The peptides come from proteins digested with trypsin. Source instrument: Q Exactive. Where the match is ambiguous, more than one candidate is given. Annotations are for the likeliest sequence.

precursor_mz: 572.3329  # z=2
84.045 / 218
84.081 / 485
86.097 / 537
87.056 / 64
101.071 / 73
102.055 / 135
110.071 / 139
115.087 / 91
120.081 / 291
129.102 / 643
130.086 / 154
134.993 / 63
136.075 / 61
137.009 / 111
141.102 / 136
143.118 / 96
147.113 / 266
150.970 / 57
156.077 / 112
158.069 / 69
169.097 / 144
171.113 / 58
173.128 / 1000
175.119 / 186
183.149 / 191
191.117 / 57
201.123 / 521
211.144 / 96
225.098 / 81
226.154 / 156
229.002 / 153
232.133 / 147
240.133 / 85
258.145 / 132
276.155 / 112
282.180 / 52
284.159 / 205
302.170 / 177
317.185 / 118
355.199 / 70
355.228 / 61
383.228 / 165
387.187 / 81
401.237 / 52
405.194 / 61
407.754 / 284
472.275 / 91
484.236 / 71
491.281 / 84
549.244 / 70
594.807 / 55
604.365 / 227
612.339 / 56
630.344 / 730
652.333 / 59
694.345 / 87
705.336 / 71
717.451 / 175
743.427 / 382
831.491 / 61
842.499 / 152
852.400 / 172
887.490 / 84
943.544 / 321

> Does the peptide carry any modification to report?
No reportable modification.

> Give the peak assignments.
y1: 147.113
y2: 276.155
y3: 405.194
y5: 630.344
y6: 743.427
y7: 842.499
y8: 943.544
y8++: 472.275
b2: 201.123
b3: 302.170
b4: 401.237
y1-H2O: 129.102
y1-NH3: 130.086
y2-H2O: 258.145
y3-H2O: 387.187
y5-H2O: 612.339
b3-H2O: 284.159
b4-H2O: 383.228
a2: 173.128
int(LP-CO): 183.149
int(LP): 211.144
int(PK): 226.154
int(PKE): 355.199
int(PKEE): 484.236
immonium E-H2O: 84.045
immonium K-NH3: 84.081
immonium L/I: 86.097
immonium E: 102.055

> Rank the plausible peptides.
- SLTVLPKEEK - near certain, 99%

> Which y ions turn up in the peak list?
y1, y2, y3, y5, y6, y7 and y8.

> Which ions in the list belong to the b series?
b2, b3 and b4.